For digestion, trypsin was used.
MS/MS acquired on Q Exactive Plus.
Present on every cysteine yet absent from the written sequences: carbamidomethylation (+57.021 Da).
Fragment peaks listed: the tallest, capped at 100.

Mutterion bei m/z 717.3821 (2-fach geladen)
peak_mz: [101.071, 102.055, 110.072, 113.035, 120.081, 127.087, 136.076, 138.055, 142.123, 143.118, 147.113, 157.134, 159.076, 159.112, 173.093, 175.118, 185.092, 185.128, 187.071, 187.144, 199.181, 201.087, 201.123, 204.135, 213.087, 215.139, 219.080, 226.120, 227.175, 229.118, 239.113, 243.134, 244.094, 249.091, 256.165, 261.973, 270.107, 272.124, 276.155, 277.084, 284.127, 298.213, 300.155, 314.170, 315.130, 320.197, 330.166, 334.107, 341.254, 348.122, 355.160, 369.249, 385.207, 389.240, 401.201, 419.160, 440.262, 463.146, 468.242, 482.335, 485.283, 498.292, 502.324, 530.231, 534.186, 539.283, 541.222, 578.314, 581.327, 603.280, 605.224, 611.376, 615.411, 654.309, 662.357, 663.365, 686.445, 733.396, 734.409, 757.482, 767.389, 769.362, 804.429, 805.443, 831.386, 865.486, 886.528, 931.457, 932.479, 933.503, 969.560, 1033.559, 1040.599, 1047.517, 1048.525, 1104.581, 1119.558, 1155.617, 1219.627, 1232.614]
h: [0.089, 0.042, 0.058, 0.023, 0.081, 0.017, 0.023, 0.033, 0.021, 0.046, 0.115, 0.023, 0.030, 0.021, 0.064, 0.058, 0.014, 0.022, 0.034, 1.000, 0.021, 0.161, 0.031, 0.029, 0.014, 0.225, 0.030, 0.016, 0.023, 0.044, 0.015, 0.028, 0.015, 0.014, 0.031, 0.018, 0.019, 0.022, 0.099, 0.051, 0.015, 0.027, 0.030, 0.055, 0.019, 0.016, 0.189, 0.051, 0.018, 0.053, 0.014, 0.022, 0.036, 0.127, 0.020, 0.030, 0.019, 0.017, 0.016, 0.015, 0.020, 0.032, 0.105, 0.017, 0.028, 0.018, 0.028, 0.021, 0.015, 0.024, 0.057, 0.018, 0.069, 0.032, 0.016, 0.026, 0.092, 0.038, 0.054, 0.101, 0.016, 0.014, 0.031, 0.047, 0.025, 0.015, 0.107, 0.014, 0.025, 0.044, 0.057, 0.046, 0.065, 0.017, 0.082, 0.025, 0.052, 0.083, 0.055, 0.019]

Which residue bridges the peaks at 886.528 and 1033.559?
That is a gap of 147.031, so it matches methionine (M) with oxidation (residue mass 147.035).

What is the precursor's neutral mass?
1432.750 Da, obtained as 2 × (m/z − 1.00728).

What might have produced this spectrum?
TLDAM(ox)EAALLLEK, 99%

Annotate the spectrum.
imm. E 102.055, y1+ 147.113, int(AL-CO) 157.134, int(DA-CO) 159.076, int(EA-CO) 173.093, int(AL) 185.128, int(DA) 187.071, a2+ 187.144, int(LL-CO) 199.181, int(EA) 201.087, int(LD-CO) 201.123, b2+ 215.139, int(AM(ox)) 219.080, int(LL) 227.175, int(LD) 229.118, int(LE) 243.134, int(M(ox)E-CO) 249.091, int(AAL) 256.165, int(EAA) 272.124, y2+ 276.155, int(M(ox)E) 277.084, int(ALL) 298.213, int(LDA) 300.155, b3+ 330.166, int(DAM(ox)) 334.107, int(AM(ox)E) 348.122, int(AALL) 369.249, int(EAAL) 385.207, y3+ 389.240, b4+ 401.201, int(AM(ox)EA) 419.160, int(DAM(ox)E) 463.146, y4+ 502.324, b5-H2O+ 530.231, y5+ 615.411, y6+ 686.445, y7+ 757.482, y8+ 886.528, y9-CH4SO+ 969.560, y9+ 1033.559, y10-CH4SO+ 1040.599, y11+ 1219.627